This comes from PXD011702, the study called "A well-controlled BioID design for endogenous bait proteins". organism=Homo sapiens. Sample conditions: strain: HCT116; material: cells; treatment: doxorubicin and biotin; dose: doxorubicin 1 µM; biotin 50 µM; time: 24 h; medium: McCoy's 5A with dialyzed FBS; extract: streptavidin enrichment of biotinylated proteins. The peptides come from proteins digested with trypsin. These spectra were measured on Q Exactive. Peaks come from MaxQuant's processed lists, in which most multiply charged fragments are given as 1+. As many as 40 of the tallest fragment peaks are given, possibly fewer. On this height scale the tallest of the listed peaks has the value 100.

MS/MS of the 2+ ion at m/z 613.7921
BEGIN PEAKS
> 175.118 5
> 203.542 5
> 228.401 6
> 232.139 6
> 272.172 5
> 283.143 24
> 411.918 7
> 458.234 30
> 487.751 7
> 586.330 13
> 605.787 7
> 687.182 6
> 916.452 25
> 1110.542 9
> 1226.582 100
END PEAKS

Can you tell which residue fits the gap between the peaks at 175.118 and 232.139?
The distance between the peaks is 57.021, which fits the residue mass of glycine (G), 57.021.

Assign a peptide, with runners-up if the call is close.
YFNSEKPEGR
How sure: 0.99

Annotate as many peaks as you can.
1226.582 (parent+) | 458.234 (y4+) | 916.452 (y8+) | 283.143 (a2+) | 586.330 (y5+) | 232.139 (y2+) | 175.118 (y1+)

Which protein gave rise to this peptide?
Myb/SANT-like DNA-binding domain-containing protein 2 (MSANTD2, Q6P1R3), residues 348 to 357.

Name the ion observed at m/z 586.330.
Assignment for m/z 586.330: y5+, i.e. the last 5 residues (KPEGR), charge 1+.

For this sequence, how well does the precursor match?
The m/z should be 613.7937 in theory, so the error is -2.5 ppm.

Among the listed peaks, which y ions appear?
y1, y2, y4, y5 and y8.